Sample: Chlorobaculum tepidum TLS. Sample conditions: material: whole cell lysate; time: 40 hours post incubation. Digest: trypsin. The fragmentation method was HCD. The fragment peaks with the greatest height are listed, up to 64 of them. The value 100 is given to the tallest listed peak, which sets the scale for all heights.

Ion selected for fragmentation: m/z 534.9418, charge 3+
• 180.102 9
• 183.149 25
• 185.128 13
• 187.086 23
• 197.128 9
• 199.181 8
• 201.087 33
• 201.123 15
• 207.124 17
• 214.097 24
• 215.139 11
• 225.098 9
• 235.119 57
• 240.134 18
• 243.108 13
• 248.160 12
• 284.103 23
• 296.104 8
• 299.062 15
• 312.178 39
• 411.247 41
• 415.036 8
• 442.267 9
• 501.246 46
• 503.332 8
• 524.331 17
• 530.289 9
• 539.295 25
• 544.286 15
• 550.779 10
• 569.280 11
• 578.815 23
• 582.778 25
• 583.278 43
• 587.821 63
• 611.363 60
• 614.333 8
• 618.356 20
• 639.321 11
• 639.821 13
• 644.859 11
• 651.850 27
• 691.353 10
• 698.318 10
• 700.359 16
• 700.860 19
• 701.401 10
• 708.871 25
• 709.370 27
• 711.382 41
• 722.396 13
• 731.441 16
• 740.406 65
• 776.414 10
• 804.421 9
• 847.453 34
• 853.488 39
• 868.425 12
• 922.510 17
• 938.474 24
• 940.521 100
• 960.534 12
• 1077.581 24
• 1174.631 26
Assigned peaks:
mz,ion
312.18,y2
411.25,y3
524.33,y4
611.36,y5
740.41,y6
853.49,y7
940.52,y8
1077.58,y9
539.30,y9++
1174.63,y10
587.82,y10++
651.85,y12++
708.87,y13++
722.40,y6-H2O
922.51,y8-H2O
530.29,y9-H2O++
578.82,y10-H2O++
614.33,y11-H2O++
700.36,y13-NH3++
284.10,b2-NH3
201.12,internal SI
207.12,internal PH-CO
225.10,internal HS
235.12,internal PH
243.11,internal NGA
700.86,y13-NH3++ iso1
709.37,y13++ iso1
Leading candidate: WNGAPHSIESLVHR
Est. probability: 0.99
Modified residues: none
Elemental formula: C71H107N23O20
Monoisotopic mass: 1601.8063 Da
Mass error: -1.7 ppm
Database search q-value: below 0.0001
Source protein: Elongation factor P (efp, Q8KG11)
Measured neutral mass: 1601.804 Da
Order not shown by the fragments: G3-A4, H13-R14